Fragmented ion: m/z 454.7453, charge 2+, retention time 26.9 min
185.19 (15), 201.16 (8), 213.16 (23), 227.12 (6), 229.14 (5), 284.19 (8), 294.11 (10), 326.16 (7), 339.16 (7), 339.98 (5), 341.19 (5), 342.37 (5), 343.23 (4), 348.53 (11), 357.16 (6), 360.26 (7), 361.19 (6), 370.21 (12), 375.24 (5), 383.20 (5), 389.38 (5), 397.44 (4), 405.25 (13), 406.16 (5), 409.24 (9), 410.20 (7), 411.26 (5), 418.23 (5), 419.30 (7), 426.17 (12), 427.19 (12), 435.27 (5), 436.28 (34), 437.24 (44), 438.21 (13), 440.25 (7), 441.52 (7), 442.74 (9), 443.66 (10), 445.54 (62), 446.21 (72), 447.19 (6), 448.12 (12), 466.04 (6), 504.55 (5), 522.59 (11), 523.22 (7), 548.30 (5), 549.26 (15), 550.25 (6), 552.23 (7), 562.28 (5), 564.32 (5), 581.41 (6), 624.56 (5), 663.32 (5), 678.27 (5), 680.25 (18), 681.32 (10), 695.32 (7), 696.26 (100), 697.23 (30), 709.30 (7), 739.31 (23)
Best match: LVFTSADR
Probability: 98%
Monoisotopic mass: 907.4763 Da; Share of listed intensity explained: 35%; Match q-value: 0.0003; Neutral mass: 907.476 Da
Annotated peaks:
* 448.12 = y4
* 549.26 = y5
* 696.26 = y6
* 213.16 = b2
* 360.26 = b3
* 548.30 = b5
* 678.27 = y6-H2O
* 185.19 = a2
* 445.54 = precursor-H2O²⁺
* 550.25 = y5 iso1
* 697.23 = y6 iso1

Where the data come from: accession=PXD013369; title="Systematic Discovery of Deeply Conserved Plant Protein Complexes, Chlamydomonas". Sample organism: Chlamydomonas reinhardtii. Conditions of this sample: run type: fraction series; material: whole cells; fraction: 50. Proteins were digested with trypsin. The method of fragmentation was CID. Fragment tolerance: 0.5 m/z.